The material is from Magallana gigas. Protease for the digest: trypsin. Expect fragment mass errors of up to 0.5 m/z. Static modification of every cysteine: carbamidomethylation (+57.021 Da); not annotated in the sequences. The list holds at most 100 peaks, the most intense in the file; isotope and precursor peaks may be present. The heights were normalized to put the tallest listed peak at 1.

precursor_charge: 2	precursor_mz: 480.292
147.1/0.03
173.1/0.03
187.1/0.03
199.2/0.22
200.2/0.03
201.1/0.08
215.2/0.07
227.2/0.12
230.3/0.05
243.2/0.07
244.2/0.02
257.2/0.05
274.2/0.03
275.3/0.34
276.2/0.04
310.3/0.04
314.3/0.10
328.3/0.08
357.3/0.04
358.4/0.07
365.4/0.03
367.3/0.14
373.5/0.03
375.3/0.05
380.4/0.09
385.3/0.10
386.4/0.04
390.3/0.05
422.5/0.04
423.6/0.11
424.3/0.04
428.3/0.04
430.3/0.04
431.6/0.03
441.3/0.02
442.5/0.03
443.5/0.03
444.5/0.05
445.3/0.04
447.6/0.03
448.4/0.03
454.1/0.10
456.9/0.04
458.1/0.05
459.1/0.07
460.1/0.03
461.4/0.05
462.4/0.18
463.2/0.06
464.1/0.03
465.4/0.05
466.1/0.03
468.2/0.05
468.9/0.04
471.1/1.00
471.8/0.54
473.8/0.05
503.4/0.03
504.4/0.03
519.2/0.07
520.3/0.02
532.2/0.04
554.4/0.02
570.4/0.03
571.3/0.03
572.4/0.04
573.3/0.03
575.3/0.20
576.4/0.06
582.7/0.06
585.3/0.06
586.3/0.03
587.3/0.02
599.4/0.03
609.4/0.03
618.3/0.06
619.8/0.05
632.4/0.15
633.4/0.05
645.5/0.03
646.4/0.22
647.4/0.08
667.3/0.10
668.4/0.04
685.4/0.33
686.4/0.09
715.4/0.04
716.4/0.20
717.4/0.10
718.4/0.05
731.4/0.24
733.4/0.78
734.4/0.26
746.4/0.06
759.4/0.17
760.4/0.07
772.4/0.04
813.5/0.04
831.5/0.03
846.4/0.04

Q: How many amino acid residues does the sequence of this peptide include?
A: 9 amino acid residues.

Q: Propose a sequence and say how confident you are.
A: LLSASLDIK - 99%

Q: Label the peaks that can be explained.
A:
| m/z | ion |
|---|---|
| 147.1 | y1 |
| 199.2 | a2 |
| 227.2 | b2 |
| 243.2 | y2-NH3 |
| 314.3 | b3 |
| 367.3 | y7^2 or b4-H2O |
| 375.3 | y3 |
| 385.3 | b4 |
| 386.4 | b4+i |
| 471.1 | prec-H2O^2 |
| 575.3 | y5 |
| 576.4 | y5+i |
| 585.3 | b6 |
| 586.3 | b6+i |
| 646.4 | y6 |
| 647.4 | y6+i |
| 715.4 | y7-H2O |
| 716.4 | y7-NH3 |
| 717.4 | y7-NH3+i |
| 733.4 | y7 |
| 734.4 | y7+i |
| 813.5 | b8 |

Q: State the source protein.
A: Myeloid differentiation primary response protein MyD88 (A0A8W8NBD3), residues 316 to 324; the same sequence is also encoded elsewhere (other genes: 3).

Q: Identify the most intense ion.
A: m/z 471.1 corresponds to prec-H2O^2, i.e. the whole peptide after loss of water.

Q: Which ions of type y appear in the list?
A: y1, y3, y5, y6 and y7.